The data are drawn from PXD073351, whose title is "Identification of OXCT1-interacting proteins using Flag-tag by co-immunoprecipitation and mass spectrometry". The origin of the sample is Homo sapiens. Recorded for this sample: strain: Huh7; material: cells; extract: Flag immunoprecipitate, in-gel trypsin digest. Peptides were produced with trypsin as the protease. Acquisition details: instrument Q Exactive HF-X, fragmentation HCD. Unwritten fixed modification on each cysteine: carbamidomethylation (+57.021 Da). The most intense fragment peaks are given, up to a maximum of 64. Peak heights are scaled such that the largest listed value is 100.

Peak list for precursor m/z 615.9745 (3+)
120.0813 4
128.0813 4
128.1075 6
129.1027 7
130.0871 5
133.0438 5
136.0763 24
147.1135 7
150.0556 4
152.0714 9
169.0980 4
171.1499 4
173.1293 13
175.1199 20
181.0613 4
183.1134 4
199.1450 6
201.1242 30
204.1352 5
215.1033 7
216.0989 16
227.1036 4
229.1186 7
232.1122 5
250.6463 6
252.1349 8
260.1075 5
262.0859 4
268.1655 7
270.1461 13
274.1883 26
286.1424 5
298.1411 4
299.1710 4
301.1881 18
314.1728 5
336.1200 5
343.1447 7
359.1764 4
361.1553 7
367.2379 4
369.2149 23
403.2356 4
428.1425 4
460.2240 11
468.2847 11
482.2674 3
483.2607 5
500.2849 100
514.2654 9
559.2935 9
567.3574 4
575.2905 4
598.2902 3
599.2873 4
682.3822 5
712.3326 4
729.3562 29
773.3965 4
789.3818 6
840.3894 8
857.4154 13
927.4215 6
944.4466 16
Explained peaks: -
Putative peptide: unassigned